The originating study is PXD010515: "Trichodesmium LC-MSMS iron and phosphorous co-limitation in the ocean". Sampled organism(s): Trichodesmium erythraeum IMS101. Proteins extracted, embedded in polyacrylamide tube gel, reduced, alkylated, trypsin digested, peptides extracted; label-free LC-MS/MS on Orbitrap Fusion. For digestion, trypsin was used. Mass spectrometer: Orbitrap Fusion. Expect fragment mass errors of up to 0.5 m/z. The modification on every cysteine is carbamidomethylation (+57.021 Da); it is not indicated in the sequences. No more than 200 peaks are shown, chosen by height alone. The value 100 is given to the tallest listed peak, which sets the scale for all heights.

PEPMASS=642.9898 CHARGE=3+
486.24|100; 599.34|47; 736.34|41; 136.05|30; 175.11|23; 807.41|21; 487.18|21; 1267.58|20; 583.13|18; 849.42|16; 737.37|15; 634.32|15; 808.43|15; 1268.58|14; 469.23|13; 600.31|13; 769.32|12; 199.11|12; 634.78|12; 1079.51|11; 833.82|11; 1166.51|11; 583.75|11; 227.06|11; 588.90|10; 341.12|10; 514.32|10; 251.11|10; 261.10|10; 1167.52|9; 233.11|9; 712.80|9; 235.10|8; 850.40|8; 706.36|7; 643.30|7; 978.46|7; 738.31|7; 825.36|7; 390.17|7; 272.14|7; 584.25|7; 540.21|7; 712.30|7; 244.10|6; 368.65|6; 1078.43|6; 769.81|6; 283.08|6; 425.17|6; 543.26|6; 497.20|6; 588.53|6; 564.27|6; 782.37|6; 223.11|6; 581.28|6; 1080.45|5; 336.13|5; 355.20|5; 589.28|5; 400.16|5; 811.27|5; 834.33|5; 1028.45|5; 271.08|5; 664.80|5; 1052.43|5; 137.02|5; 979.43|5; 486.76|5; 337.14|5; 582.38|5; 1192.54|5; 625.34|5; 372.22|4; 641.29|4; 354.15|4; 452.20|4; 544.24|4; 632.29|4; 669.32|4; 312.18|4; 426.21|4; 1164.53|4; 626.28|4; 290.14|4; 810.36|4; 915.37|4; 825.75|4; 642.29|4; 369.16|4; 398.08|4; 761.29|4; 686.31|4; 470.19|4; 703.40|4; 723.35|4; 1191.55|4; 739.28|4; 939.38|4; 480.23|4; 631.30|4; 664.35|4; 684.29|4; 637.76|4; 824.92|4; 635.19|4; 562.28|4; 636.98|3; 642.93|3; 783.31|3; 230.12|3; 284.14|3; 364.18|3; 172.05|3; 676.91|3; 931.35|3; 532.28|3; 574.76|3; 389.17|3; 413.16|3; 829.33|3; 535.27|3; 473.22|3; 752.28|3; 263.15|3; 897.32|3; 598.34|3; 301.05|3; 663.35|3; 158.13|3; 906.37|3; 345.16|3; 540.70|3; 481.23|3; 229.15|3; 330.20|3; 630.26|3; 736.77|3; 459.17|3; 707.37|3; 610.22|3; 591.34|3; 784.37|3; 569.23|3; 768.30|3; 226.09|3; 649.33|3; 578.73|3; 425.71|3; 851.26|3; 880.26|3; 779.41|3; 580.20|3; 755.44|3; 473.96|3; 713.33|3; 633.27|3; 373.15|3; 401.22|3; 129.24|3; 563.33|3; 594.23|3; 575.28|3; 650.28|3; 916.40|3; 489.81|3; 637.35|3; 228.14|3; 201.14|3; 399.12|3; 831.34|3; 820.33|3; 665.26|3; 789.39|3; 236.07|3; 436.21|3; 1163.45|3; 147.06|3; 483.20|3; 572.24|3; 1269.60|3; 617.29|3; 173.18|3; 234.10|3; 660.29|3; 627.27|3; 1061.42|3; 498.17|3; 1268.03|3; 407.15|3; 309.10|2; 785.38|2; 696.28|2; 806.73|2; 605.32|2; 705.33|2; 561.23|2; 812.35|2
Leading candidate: YPENGVTSTELHLPVDR
Confidence in the match: secure, 99%
Formula: C84H131N23O29
Monoisotopic mass: 1925.9483 Da
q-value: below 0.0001
Protein match: Cytochrome c oxidase subunit 2 (Tery_0278, Q119R4)
Taxon: Trichodesmium erythraeum
Neutral mass: 1925.948 Da
Order taken from the database: N4-G5
Fragment ions:
Y immonium 136.05
y1 175.11
a2 233.11
b2 261.10
y2 290.14
y3 389.17
b3 390.17
y4-NH3 or y13-H2O^3+ 469.23
y4 486.24
b5 561.23
y10^2+ 583.75
y16^3+ 588.90
y5 599.34
y5 13C 600.31
y11^2+ 634.32
b6 660.29
y6 736.34
b7 761.29
y14^2+ 769.32
y15^2+ 833.82
y7 849.42
y7 13C 850.40
y8 978.46
y8 13C 979.43
b10 1078.43
y9 1079.51
y9 13C 1080.45
y10 1166.51
y10 13C 1167.52
b11 1191.55
y11 1267.58